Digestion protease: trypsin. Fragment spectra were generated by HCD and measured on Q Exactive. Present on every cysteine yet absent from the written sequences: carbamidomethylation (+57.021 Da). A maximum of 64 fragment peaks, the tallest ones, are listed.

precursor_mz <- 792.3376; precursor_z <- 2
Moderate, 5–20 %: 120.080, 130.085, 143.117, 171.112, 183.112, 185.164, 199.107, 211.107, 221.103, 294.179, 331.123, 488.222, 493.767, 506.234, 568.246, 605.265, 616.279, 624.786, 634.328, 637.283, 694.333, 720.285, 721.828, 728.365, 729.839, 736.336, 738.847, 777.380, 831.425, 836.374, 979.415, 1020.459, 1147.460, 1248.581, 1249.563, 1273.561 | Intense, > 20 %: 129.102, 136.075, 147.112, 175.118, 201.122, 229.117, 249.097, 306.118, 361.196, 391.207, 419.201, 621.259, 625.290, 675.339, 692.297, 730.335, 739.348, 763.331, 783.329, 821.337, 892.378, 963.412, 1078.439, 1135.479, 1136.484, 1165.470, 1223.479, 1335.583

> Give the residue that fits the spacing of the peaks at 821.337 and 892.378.
The gap is 71.041, which matches alanine (A), residue mass 71.037.

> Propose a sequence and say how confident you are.
[Gln->pyro-Glu]-QHGISDAATDEDWR
Est. probability: 99%
Other possibilities: nothing close

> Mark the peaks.
175.118 = y(1) +R, 361.196 = y(2) +W, 605.265 = y(4) +ED, 720.285 = y(5) +D, 821.337 = y(6) +T, 892.378 = y(7) +A, 963.412 = y(8) +A, 1078.439 = y(9) +D, 1165.470 = y(10) +S, 1335.583 = y(12) +GI, 249.097 = b(2) +[Gln->pyro-Glu]-QH, 306.118 = b(3) +G, 419.201 = b(4) +I, 506.234 = b(5) +S, 621.259 = b(6) +D, 692.297 = b(7) +A, 763.331 = b(8) +A, 979.415 = b(10) +TD, 1223.479 = b(12) +ED, 1147.460 = y(10)-H2O, 488.222 = b(5)-H2O, 221.103 = a(2), 391.207 = a(4), 783.329 = parent-H2O++, 143.117 = internal-GI-CO, 171.112 = internal-GI, 183.112 = internal-IS-H2O, 201.122 = internal-IS

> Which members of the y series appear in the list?
y1, y2, y4, y5, y6, y7, y8, y9, y10 and y12.

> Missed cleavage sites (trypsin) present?
Missed sites: 0.